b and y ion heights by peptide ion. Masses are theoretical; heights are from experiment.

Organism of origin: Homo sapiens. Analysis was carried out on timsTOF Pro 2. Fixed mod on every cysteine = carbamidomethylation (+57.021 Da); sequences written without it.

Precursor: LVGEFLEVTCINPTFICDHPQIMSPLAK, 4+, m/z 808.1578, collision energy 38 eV
399.224	41	b4
428.287	31	y4
492.781	28	y9++
515.319	17	y5
546.292	45	b5
561.310	34	y10++
618.824	32	y11++
646.359	21	y6
659.376	74	b6
698.839	39	y12++
755.381	39	y13++
759.443	36	y7
788.419	21	b7
828.915	100	y14++
879.439	63	y15++
887.487	38	b8
887.502	7	y8
927.966	68	y16++
984.555	28	y9
984.987	24	y17++
988.535	27	b9
1041.529	32	y18++
1121.614	27	y10
1148.566	12	b10
1172.061	48	b20++
1172.068	30	y20++
1221.603	41	y21++
1236.641	20	y11
1375.693	22	b12
1396.671	16	y12
1509.755	29	y13

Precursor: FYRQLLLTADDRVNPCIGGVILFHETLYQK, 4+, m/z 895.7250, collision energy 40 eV
275.171	54	y2
438.235	100	y3
518.303	41	b8++
533.272	94	y8++
646.356	69	y10++
752.912	34	y13++
781.409	39	y6
821.467	57	b6
853.455	72	b14++
889.469	45	y15++
918.468	69	y7
981.996	61	b16++
1065.536	45	y8
1095.560	74	b19++
1145.094	98	b20++
1178.620	59	y9
1221.663	74	b10
1291.704	7	y10

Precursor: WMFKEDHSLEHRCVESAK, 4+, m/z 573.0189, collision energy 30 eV
305.182	54	y3
318.127	82	b2
425.216	77	y7++
465.195	88	b3
487.713	66	b7++
493.745	48	y8++
558.267	100	y9++
614.809	60	y10++
652.292	65	b10++
658.325	51	y11++
693.324	92	y6
722.333	74	b5
726.854	39	y12++
784.368	83	y13++
837.360	36	b6
848.889	99	y14++
849.425	34	y7
974.419	27	b7
986.471	32	y16++

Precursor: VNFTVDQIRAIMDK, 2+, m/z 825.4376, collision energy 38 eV
214.119	34	b2
262.140	30	y2
361.187	43	b3
393.180	79	y3
462.235	59	b4
506.264	13	y4
561.303	32	b5
577.301	35	y5
676.330	48	b6
733.403	64	y6
804.389	18	b7
846.487	38	y7
917.473	15	b8
974.545	88	y8
1073.574	30	b9
1089.572	100	y9
1144.611	36	b10
1188.641	40	y10
1257.695	63	b11
1289.688	53	y11
1388.735	52	b12
1436.757	20	y12
1503.762	21	b13
1550.800	10	y13

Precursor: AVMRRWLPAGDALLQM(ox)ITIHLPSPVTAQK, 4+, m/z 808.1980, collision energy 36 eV
447.256	35	y4
627.332	85	b11++
702.914	67	y13++
730.409	30	y7
827.462	100	y8
839.964	59	b15++
840.461	44	y15++
913.482	69	b16++
940.546	46	y9
989.064	30	y18++
1020.548	56	b18++
1077.090	61	b19++
1077.605	21	y10
1202.161	35	b21++
1294.204	69	b23++

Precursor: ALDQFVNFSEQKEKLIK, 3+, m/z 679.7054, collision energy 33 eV
373.281	25	y3
428.214	49	b4
551.827	68	y9++
575.282	69	b5
674.351	43	b6
682.383	39	y11++
731.917	66	y12++
805.451	95	y13++
869.480	46	y14++
886.572	35	y7
926.994	100	y15++
1102.647	7	y9